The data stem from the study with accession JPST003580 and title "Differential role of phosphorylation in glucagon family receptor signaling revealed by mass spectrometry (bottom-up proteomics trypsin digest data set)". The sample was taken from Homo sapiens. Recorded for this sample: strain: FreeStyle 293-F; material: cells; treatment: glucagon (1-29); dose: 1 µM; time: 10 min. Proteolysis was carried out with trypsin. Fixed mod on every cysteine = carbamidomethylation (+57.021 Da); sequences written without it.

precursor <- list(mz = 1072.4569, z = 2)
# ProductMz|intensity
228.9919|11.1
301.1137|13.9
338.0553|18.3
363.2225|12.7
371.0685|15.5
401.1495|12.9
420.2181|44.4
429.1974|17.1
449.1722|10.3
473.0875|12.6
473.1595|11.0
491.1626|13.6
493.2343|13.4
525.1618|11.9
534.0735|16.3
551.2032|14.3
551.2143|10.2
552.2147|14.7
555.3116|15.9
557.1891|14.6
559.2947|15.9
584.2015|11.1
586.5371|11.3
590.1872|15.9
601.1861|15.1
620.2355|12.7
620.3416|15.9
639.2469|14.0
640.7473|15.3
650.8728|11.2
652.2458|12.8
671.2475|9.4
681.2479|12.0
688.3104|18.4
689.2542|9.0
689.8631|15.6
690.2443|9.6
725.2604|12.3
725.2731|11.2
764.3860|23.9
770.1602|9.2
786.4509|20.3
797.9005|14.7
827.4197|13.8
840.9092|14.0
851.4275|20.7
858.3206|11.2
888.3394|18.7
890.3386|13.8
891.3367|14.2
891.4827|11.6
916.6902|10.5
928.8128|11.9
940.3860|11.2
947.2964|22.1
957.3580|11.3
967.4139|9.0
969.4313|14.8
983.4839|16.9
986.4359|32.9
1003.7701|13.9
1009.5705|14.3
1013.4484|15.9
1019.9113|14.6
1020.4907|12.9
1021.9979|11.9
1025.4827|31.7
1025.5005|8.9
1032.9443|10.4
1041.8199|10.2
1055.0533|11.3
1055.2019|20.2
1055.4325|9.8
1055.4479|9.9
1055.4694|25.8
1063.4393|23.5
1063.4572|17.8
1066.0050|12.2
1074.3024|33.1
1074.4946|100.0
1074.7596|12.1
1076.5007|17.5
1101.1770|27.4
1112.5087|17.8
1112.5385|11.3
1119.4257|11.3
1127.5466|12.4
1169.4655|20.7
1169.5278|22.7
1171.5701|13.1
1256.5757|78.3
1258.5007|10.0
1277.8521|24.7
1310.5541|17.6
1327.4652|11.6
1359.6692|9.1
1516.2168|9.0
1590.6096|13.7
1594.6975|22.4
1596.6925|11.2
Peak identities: {"y4": 420.2181, "y6 +SI": 620.3416, "y8 +GS": 764.3860, "y9 +S": 851.4275, "y11 +SS": 1025.4827, "y12 +S": 1112.5087, "y13 +G": 1169.5278, "y14 +S": 1256.5757, "y21^2": 986.4359, "b6": 551.2143, "b8 +SS": 725.2731, "b9 +Y": 888.3394, "b12 +SGS": 1119.4257, "b7-H2O": 620.2355, "b10-H2O": 957.3580, "precursor-H2O^2": 1063.4572}
Candidates:
#1 GDSSGFSSYSGSSSSGSSISSAR	0.99
Modifications: none | Theoretical neutral mass: 2142.8938 Da | Precursor error: +2.6 ppm | Source protein: Corneodesmosin (CDSN, Q15517) | Position in protein: 60-82 | Protein's organism: Homo sapiens | Measured neutral mass: 2142.899 Da | Order taken from the database: G1-D2, S3-F6, G16-S17, S18-I19, S20-R23